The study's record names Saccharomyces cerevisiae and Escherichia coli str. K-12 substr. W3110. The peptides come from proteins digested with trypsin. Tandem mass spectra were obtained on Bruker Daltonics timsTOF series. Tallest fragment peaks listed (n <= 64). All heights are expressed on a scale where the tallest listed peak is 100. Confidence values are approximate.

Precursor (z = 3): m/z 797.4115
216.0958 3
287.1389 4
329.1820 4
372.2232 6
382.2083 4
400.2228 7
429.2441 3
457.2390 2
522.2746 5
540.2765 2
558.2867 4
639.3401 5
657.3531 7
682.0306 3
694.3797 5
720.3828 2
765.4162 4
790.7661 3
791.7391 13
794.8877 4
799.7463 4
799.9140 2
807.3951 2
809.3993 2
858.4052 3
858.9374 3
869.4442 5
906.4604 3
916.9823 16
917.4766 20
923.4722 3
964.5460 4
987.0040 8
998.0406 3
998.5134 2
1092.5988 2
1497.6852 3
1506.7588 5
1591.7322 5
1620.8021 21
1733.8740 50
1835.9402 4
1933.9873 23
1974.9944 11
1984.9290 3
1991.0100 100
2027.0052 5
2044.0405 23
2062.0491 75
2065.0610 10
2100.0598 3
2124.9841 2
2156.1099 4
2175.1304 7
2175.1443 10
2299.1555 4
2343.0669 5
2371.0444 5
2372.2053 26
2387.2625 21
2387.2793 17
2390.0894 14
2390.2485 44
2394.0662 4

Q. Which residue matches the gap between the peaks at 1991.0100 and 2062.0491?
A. That is a gap of 71.0391, so it matches alanine (A) (residue mass 71.0371).

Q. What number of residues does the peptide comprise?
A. A total of 24 residues.

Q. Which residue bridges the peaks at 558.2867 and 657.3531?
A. The step is 99.0664; valine (V) has residue mass 99.0684 and matches it.

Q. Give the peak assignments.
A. 1991.0100 y19+ | 2062.0491 y20+ | 1733.8740 y16+ | 1933.9873 y18+ | 2044.0405 y20-H2O+ | 1620.8021 y15+ | 917.4766 y17++ isotope | 916.9823 y17++ | 791.7391 p-NH3+++ | 2175.1443 y21+ | 987.0040 y19-H2O++ | 657.3531 b8+ | 400.2228 b5+ | 372.2232 a5+ | 1506.7588 y14+ | 694.3797 y6+ | 639.3401 b8-H2O+ | 382.2083 b5-H2O+ | 765.4162 y7+ | 964.5460 y9+ | 558.2867 b7+ | 329.1820 b4+ | 858.9374 y16-NH3++ | 429.2441 a6+ | 216.0958 b3+ | 457.2390 b6+ | 1092.5988 y10+ | 540.2765 b7-H2O+

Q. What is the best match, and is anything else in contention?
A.
1. SGALAGTVLNDANNQAKATFDLAK (confident, 99%)

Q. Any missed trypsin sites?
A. Cleavage was missed after K17, for a total of 1.

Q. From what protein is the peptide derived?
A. D-galactose/methyl-galactoside binding periplasmic protein MglB (mglB, P0AEE5, Escherichia coli), residues 270 to 293.

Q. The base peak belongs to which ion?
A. m/z 1991.0100 is y19+: the last 19 residues (GTVLNDANNQAKATFDLAK), charge 1+.

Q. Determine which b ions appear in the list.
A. b3, b4, b5, b6, b7 and b8.